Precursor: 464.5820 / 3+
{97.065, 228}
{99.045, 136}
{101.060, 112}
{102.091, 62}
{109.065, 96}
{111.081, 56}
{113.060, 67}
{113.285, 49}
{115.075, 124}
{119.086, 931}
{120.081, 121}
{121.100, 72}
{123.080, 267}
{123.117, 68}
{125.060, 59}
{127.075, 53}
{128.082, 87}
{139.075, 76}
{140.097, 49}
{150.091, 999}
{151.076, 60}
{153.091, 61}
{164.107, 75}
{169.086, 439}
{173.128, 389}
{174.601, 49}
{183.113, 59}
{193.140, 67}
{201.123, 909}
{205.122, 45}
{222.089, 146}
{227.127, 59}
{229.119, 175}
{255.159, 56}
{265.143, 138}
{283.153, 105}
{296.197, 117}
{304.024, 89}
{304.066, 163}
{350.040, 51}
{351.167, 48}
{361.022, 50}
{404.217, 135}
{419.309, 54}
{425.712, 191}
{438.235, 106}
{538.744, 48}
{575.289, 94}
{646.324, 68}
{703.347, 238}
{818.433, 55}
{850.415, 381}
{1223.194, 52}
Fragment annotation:
y4: 438.24
y5 +H: 575.29
y6 +A: 646.32
y7 +G: 703.35
y8 +F: 850.42
y8²⁺: 425.71
b2 +DL: 229.12
a2: 201.12
imm F: 120.08
Best hit: DLISIFGAHGYAK - firm
Modified residues: none | Calculated monoisotopic mass: 1390.7245 Da | Intensity explained: 27% | Measured neutral mass: 1390.724 Da | Stretches of unproven order: D1-L2, I3-I5, G10-K13

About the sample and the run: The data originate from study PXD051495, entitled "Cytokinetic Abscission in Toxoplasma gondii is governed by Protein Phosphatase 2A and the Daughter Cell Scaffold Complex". Organism(s): Toxoplasma gondii. For digestion, trypsin was used. The measurements were made on Q Exactive HF.